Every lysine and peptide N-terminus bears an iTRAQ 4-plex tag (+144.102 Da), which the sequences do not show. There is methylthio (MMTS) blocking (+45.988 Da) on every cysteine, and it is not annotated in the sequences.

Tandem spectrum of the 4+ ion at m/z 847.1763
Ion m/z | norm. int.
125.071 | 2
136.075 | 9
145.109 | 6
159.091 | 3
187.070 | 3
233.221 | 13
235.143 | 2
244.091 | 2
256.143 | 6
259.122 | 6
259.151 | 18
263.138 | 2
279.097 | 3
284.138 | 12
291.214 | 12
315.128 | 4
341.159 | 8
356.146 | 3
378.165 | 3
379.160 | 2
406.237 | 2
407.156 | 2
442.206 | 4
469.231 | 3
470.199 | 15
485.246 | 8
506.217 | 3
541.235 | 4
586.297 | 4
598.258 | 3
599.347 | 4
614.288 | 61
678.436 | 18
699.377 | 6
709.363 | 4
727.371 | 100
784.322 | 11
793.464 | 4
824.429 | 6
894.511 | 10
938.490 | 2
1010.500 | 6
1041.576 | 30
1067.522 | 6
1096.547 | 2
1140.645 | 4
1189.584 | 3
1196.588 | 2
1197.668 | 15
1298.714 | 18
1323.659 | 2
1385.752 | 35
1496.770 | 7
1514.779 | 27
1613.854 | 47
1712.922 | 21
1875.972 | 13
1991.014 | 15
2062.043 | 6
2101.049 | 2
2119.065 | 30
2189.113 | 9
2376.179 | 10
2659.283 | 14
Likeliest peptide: NPEEIPWGEAGADYVVESTGVFTDKDK [confident, 99%]
Molecular formula: C143[13C]9H229N34[15N]3O50
Theoretical neutral mass: 3384.6727 Da
Error: +1.0 ppm
Matched intensity: 91%
Bonds covered: 24 of 26
Stretches of unproven order: P2-E3, E9-A10
Fragment assignments:
136.075  immonium Y
145.109  tag ion
159.091  immonium W
187.070  internal-GE
235.143  internal-YV-28
244.091  internal-GAD
256.143  internal-PW-28
259.151  b1
263.138  internal-YV
279.097  internal-DY
284.138  internal-PW
291.214  y1
315.128  internal-GEAG
341.159  internal-PWG
356.146  internal-PEE
378.165  internal-DYV
406.237  y2
407.156  internal-GADY
470.199  internal-PWGE
485.246  b3
541.235  internal-PWGEA
586.297  a4
598.258  internal-PWGEAG
614.288  b4
678.436  y3
699.377  a5
709.363  b5-18
727.371  b5
793.464  y4
824.429  b6
894.511  y5
938.490  y14(2+)
1010.500  b7
1041.576  y6
1067.522  b8
1140.645  y7
1197.668  y8
1298.714  y9
1385.752  y10
1496.770  y11-18
1514.779  y11
1613.854  y12
1712.922  y13
1875.972  y14
1991.014  y15
2062.043  y16
2101.049  y17-18
2119.065  y17
2376.179  y20
2659.283  y22

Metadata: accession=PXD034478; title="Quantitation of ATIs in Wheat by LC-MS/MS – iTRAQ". Species in the dataset: Triticum aestivum and Triticum turgidum subsp. durum. Amylase/trypsin inhibitors (ATIs) were silenced in common wheat (Bobwhite, by RNAi) and durum wheat (Svevo, by CRISPR-Cas9 editing), and controls and silenced lines were compared by several LC-MS/MS quantitation approaches. In this iTRAQ dataset each durum or common wheat repetition combined the control cultivar (two channels) and one silenced line (two channels) in a 4-plex, fractionated into 12 high-pH fractions. The sample: material: wholemeal flour (grain); extract: total extractable protein (50% 1-propanol, Tris-HCl, DTT), tryptic peptides; itraq mix: control cultivar (114, 116) and ATI-silenced line (115, 117). The digest was prepared with trypsin. The peptides were measured on Q Exactive HF.